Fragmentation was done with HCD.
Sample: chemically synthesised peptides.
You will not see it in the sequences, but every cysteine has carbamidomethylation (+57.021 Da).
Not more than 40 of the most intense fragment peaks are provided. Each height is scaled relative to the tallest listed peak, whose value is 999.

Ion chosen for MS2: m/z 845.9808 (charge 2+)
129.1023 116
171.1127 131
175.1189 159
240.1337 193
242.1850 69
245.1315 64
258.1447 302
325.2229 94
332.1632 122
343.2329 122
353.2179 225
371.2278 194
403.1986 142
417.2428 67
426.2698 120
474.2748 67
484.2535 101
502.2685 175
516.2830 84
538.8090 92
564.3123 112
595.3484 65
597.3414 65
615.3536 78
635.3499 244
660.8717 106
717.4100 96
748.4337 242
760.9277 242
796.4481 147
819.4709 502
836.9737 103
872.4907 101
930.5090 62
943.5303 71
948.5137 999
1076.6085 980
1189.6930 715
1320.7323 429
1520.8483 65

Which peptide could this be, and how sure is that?
VASLMLKEALAFIER
Match confidence: secure, 99%

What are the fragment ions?
y1: 175.1189
y3: 417.2428
y4: 564.3123
y5: 635.3499
y6: 748.4337
y7: 819.4709
y8: 948.5137
y9: 1076.6085
y9^2+: 538.8090
y10: 1189.6930
y10^2+: 595.3484
y11: 1320.7323
y11^2+: 660.8717
y12^2+: 717.4100
y13: 1520.8483
y13^2+: 760.9277
y14^2+: 796.4481
b2: 171.1127
b3: 258.1447
b4: 371.2278
b5: 502.2685
b6: 615.3536
b8: 872.4907
b9: 943.5303
y8-18: 930.5090
b3-18: 240.1337
b4-18: 353.2179
b5-18: 484.2535
b6-18: 597.3414
a4: 343.2329
a5: 474.2748
precursor-18^2+: 836.9737
int(LK): 242.1850
int(LM): 245.1315
int(SLM): 332.1632
int(ASLM): 403.1986

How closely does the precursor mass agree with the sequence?
theoretical_mz=845.9817; error=-1.0 ppm.

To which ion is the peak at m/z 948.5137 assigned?
That's y8 at m/z 948.5137, in other words the last 8 residues (EALAFIER), charge 1+.